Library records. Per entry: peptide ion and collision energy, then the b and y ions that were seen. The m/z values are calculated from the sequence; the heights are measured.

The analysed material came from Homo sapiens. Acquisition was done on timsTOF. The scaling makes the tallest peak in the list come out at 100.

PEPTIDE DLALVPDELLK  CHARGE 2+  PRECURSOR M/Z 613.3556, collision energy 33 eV
260.197   24 (y2), 300.155   38 (b3), 373.281   57 (y3), 413.239   27 (b4),
502.324   100 (y4), 512.308   17 (b5), 609.361   33 (b6), 813.472   51 (y7),
853.430   24 (b8), 926.556   28 (y8), 966.514   22 (b9)

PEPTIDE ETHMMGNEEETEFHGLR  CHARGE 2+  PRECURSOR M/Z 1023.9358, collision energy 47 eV
368.156   61 (b3), 482.283   65 (y4), 630.237   65 (b5), 801.302   63 (b7),
1246.570   47 (y10), 1417.634   100 (y12)

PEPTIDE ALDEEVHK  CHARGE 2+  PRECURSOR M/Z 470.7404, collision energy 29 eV
284.172   34 (y2), 383.240   23 (y3), 512.283   60 (y4), 641.325   50 (y5),
756.352   100 (y6), 869.436   15 (y7)

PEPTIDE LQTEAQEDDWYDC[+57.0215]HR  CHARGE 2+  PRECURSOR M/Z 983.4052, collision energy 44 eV
312.178   52 (y2), 472.209   100 (y3), 472.240   45 (b4), 543.277   45 (b5),
587.235   43 (y4), 671.336   42 (b6), 750.299   46 (y5), 800.378   71 (b7),
915.405   35 (b8), 936.378   25 (y6), 1030.432   63 (b9), 1051.405   61 (y7),
1166.432   36 (y8), 1216.512   37 (b10), 1295.475   41 (y9), 1494.602   44 (b12)

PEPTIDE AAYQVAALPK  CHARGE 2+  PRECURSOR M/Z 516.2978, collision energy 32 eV
244.166   43 (y2), 357.250   22 (y3), 428.287   61 (y4), 434.203   48 (b4),
499.324   100 (y5), 533.272   27 (b5), 598.392   74 (y6), 675.346   12 (b7),
726.451   64 (y7), 889.514   70 (y8), 960.551   9 (y9)

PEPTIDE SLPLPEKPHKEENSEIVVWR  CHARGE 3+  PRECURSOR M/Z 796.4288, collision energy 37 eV
298.176   48 (b3), 361.198   34 (y2), 460.267   71 (y3), 559.335   55 (y4),
628.854   70 (b11^2), 801.462   56 (y6), 862.503   41 (b8), 888.494   17 (y7),
940.487   43 (y15^2), 989.013   100 (y16^2), 1002.537   71 (y8), 1045.555   58 (y17^2),
1094.081   75 (y18^2), 1131.579   36 (y9), 1260.622   31 (y10)

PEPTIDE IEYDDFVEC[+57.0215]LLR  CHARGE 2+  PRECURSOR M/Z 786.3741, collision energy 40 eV
243.134   25 (b2), 288.203   28 (y2), 401.287   25 (y3), 406.197   17 (b3),
521.224   13 (b4), 561.318   29 (y4), 636.251   14 (b5), 690.360   100 (y5),
783.320   20 (b6), 789.429   48 (y6), 882.388   11 (b7), 936.497   70 (y7),
1011.431   26 (b8), 1051.524   22 (y8), 1166.551   55 (y9), 1171.461   19 (b9),
1329.614   32 (y10), 1458.657   3 (y11)

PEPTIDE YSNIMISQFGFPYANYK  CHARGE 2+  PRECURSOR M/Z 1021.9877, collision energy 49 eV
365.146   58 (b3), 424.219   77 (y3), 478.230   100 (b4), 495.256   68 (y4),
609.270   27 (b5), 755.372   79 (y6), 809.386   49 (b7), 902.441   70 (y7),
959.462   91 (y8), 1084.513   82 (b9), 1106.531   51 (y9), 1141.535   24 (b10),
1321.621   54 (y11), 1565.746   11 (y13)

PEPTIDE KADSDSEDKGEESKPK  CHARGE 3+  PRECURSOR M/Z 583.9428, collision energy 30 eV
402.198   79 (b4), 451.751   57 (y8^2), 459.293   46 (y4), 509.264   64 (y9^2),
517.225   46 (b5), 581.747   55 (b11^2), 588.335   7 (y5), 604.257   23 (b6),
617.302   39 (y11^2), 646.268   49 (b12^2), 689.784   27 (b13^2), 717.378   40 (y6),
718.331   51 (y13^2), 733.300   31 (b7), 753.831   39 (b14^2), 774.399   44 (y7),
775.844   75 (y14^2), 802.358   43 (b15^2), 811.363   100 (y15^2), 848.327   5 (b8),
902.494   38 (y8), 1017.521   11 (y9)

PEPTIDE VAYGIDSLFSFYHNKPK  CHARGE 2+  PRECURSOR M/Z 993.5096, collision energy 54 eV
334.176   67 (b3), 391.198   76 (b4), 486.303   37 (y4), 619.309   63 (b6),
623.362   100 (y5), 706.341   57 (b7), 786.426   77 (y6), 1020.526   71 (y8)

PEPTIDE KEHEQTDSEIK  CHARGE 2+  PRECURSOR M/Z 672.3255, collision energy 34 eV
476.271   59 (y4), 524.246   61 (b4), 753.353   17 (b6), 820.405   21 (y7),
868.380   100 (b7), 1084.454   55 (b9), 1197.538   48 (b10)

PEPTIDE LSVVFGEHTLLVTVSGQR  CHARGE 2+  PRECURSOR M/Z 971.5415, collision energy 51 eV
300.192   47 (b3), 399.260   38 (b4), 546.299   69 (y5), 603.350   34 (b6),
647.347   59 (y6), 732.393   69 (b7), 746.416   54 (y7), 859.500   15 (y8),
869.452   19 (b8), 970.499   59 (b9), 972.584   32 (y9), 1073.631   100 (y10),
1196.667   7 (b11), 1210.690   37 (y11), 1396.754   7 (y13), 1543.823   50 (y14)